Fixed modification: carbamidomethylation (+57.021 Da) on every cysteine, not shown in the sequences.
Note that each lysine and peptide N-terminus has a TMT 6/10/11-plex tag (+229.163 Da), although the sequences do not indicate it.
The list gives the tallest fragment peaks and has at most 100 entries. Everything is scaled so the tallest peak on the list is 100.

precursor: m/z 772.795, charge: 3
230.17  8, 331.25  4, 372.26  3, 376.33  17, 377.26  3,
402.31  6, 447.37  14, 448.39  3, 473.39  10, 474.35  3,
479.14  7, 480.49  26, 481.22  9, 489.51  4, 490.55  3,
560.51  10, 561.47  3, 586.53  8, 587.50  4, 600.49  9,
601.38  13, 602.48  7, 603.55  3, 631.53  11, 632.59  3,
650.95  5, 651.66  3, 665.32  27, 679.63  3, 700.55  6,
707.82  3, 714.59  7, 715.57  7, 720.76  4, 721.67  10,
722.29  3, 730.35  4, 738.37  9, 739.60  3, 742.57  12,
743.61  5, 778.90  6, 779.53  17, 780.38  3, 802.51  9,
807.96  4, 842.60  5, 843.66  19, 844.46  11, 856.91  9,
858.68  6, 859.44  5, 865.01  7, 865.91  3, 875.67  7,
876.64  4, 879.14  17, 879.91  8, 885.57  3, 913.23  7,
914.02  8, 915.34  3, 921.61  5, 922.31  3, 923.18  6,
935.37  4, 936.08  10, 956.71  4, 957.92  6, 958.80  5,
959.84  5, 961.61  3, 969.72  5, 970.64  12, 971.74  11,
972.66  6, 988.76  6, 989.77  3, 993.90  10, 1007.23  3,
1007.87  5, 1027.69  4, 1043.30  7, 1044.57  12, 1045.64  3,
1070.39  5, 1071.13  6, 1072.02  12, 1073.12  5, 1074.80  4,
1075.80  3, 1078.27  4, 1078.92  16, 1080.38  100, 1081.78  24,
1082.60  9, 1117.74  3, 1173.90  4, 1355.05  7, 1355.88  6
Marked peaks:
y1	376.33
y2	447.37
y3	560.51
y4	631.53
y6	875.67
y7	988.76
y8	1117.74
y9^2+	738.37
y14^2+	993.90
b1	331.25
b2	402.31
b3	473.39
b4	601.38
b5	714.59
b6	842.60
b7^2+	600.49
b8^2+	665.32
b9^2+	721.67
b11^2+	843.66
b12^2+	879.14
y5-H2O	742.57
y7-H2O	970.64
y1 isotope	377.26
y2 isotope	448.39
b3 isotope	474.35
y3 isotope	561.47
y4 isotope	632.59
y6 isotope	876.64
y7 isotope	989.77
Matches:
1. TAAQLQKELDEALAK (firm)
Modifications: only the fixed ones; Molecular formula: C94[13C]12H181N22[15N]3O31; Cleavages seen: 13 of 14; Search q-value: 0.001; Measured neutral mass: 2315.363 Da; Residues whose order the peaks leave open: D10-E11

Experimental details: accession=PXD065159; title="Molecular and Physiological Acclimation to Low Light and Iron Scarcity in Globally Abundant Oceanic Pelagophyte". The material is from Pelagomonas calceolata. Experimental condition: strain: CCMP1756; material: cells; medium: Aquil synthetic seawater; mixed conditions: iron replete, deplete and resupply at high and low light, day and night, plus pooled reference; fraction: 10. The sample was digested using trypsin. The peptide ions were fragmented by CID; the mass spectrometer was LTQ Orbitrap Velos. Fragment masses are of low resolution, good to about 0.5 m/z.